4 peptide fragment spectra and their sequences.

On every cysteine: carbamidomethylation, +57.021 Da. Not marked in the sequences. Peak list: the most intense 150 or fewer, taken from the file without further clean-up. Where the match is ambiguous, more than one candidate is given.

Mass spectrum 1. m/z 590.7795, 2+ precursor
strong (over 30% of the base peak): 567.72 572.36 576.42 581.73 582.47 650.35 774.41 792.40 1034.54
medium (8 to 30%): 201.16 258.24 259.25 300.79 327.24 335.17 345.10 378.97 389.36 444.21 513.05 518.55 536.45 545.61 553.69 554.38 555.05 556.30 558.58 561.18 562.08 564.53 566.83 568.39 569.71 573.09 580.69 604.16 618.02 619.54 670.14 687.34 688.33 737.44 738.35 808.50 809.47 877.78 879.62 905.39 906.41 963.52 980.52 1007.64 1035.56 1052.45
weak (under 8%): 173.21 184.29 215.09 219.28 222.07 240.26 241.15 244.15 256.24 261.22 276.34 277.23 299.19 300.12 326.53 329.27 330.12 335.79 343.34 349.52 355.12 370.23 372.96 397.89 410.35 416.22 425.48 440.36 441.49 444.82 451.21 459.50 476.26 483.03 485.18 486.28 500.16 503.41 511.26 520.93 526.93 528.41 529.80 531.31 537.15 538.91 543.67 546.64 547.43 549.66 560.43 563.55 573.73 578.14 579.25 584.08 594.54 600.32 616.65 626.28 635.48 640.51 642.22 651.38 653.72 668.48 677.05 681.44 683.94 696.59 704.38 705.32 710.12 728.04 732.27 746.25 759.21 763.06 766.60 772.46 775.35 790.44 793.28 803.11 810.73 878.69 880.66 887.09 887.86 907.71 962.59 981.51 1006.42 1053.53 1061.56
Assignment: ELSNCTSLEK, 99%
Labelled peaks: y3 389.36; y4 476.26; y6 737.44; b4 444.21; b5 604.16; b6 705.32; b7 792.40; b8 905.39; b9 1034.54; y2-18 258.24; b6-18 687.34; b6-17 688.33; b7-18 774.41; prec-18(2+) 581.73; y6+i 738.35; b7+i 793.28; b8+i 906.41; b9+i 1035.56

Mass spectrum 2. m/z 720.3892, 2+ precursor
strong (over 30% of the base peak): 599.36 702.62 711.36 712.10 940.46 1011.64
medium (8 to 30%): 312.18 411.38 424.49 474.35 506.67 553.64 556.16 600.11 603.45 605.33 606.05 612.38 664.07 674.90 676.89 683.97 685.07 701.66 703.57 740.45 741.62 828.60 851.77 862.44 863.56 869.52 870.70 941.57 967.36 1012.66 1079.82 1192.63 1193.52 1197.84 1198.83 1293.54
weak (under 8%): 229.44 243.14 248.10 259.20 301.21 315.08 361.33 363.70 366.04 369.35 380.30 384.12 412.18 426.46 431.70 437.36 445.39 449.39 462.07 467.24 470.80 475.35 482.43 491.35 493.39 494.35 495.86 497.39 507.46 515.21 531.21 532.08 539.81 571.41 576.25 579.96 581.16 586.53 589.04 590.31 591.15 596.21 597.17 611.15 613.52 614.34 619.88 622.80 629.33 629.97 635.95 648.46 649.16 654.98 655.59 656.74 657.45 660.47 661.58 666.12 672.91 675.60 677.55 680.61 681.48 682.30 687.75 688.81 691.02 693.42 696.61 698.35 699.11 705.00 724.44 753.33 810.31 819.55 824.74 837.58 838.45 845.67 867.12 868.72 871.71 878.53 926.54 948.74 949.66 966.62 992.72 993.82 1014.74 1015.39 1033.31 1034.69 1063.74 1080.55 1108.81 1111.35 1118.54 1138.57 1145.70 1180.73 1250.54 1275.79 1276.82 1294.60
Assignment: LESVAAEHEILTK, 99%
Labelled peaks: y2 248.10; y3 361.33; y4 474.35; y5 603.45; y6 740.45; y7 869.52; y8 940.46; y9 1011.64; y11(2+) 599.36; y12(2+) 664.07; b2 243.14; b6 571.41; b11 1192.63; b3-18 312.18; b4-18 411.38; b12-18 1275.79; prec-18(2+) 711.36; b4-18+i 412.18; y4+i 475.35; y6+i 741.62; y7+i 870.70; y8+i 941.57; y9+i 1012.66

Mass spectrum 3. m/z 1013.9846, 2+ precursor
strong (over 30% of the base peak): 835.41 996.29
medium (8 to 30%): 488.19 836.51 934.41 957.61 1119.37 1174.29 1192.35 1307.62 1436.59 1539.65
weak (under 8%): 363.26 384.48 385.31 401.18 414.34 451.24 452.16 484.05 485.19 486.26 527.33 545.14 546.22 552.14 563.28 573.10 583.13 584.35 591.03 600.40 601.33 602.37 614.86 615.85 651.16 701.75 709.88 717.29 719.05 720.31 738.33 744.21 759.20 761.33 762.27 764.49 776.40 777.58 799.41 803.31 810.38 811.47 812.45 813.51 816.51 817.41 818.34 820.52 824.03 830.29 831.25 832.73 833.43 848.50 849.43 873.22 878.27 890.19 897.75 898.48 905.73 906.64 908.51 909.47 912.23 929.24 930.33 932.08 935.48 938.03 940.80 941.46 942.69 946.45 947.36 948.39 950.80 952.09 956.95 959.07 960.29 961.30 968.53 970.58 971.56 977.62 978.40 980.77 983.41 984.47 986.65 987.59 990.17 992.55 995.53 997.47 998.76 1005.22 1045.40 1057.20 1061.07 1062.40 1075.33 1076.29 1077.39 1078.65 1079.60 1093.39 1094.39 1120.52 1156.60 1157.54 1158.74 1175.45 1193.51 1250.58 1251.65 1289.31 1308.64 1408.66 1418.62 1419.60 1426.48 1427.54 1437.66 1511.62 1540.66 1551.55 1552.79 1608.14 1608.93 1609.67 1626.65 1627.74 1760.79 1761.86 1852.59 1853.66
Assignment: SQFLDEGMGGAVPHLSPER, 99%
Labelled peaks: y3 401.18; y4 488.19; y5 601.33; y6 738.33; y7 835.41; y8 934.41; y10 1062.40; y11 1119.37; y12 1250.58; y13 1307.62; y14 1436.59; y15 1551.55; y15(2+) 776.40; b11 1093.39; b12 1192.35; b14 1426.48; b15 1539.65; b16 1626.65; y7-18 817.41; y9-18 987.59; y14-18 1418.62; b7-18 759.20; b11-18 1075.33; b12-18 1174.29; a5 563.28; y5+i 602.37; y7+i 836.51; y8+i 935.48; b11+i 1094.39; y11+i 1120.52; b12+i 1193.51; y12+i 1251.65; y13+i 1308.64; b14+i 1427.54; y14+i 1437.66; b15+i 1540.66; b16+i 1627.74

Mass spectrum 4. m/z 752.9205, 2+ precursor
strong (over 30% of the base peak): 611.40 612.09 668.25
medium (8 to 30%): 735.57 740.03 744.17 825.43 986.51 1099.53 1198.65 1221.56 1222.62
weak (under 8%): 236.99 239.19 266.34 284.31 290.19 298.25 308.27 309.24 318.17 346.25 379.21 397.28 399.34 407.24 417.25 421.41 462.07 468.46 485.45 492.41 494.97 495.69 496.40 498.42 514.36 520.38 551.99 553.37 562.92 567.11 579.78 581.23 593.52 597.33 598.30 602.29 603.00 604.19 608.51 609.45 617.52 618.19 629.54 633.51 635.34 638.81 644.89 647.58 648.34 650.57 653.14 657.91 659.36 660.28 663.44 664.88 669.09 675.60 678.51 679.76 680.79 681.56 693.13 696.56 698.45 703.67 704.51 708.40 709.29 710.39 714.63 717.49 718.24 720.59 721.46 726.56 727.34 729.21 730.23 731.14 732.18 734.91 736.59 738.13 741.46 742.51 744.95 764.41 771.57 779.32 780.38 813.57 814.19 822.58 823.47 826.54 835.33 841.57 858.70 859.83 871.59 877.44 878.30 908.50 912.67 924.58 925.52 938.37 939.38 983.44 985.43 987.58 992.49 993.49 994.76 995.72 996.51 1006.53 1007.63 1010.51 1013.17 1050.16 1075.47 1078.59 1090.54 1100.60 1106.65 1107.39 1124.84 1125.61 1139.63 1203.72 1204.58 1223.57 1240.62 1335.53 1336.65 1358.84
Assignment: AVIPEAVVEVVDHK, 99%
Labelled peaks: y3 399.34; y5 597.33; y6 726.56; y7 825.43; y8 924.58; y11(2+) 611.40; y12(2+) 668.25; b6 581.23; b13 1358.84; y11 or b12 1221.56; prec-18(2+) 744.17; y5+i 598.30; y7+i 826.54; y8+i 925.52

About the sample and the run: The specimen is from Mus musculus. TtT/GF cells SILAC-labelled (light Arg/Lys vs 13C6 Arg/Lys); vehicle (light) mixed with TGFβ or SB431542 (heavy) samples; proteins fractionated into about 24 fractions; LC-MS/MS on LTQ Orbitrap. The proteins had been digested by trypsin. Acquisition was done on LTQ Orbitrap. MS2 resolution: low (0.5 m/z tolerance).